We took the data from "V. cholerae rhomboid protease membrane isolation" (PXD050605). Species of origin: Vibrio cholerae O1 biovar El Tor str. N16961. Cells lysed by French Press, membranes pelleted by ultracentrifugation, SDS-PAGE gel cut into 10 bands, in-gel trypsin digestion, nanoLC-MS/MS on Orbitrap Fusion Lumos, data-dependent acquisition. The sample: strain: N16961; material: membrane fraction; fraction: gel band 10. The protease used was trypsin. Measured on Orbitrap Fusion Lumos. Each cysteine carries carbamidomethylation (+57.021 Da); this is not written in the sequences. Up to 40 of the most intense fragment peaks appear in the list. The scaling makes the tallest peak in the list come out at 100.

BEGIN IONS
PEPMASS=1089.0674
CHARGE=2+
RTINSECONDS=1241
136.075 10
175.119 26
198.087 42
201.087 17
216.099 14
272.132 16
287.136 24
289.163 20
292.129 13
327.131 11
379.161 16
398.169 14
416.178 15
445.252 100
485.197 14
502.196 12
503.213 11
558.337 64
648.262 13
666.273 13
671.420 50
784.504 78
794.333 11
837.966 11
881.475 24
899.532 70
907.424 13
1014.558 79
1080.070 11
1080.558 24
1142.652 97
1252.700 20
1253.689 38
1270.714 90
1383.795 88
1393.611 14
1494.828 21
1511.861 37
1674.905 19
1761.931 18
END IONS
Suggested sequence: GSAAESYQLQKDDIIIGVNR
Confidence: 99%
PTMs: none; Formula: C93H153N27O33; Calculated monoisotopic mass: 2176.1124 Da; Matched intensity: 97%; Backbone bonds with an ion: 16 of 19; Protein's organism: Vibrio cholerae; Observed mass: 2176.120 Da
Peak assignments:
  445.252 y4
  1142.652 y10
  1270.714 y11
  1383.795 y12
  1014.558 y9
  784.504 y7
  899.532 y8
  558.337 y5
  671.420 y6
  198.087 b3-H2O
  1253.689 y11-NH3
  1511.861 y13
  175.119 y1
  1080.558 parent-NH3++
  881.475 y15++
  287.136 b4
  1494.828 y13-NH3
  289.163 y2
  1252.700 y11-H2O
  1674.905 y14
  201.087 int(AE)
  272.132 y2-NH3
  379.161 int(SYQ)
  416.178 b5
  398.169 b5-H2O
  1393.611 b13
  216.099 b3
  485.197 b6-H2O
  292.129 int(YQ)
  648.262 b7-H2O
  666.273 b7
  907.424 b9
  837.966 y14++
  1080.070 parent-H2O++
  794.333 b8
  503.213 b6
  136.075 imm Y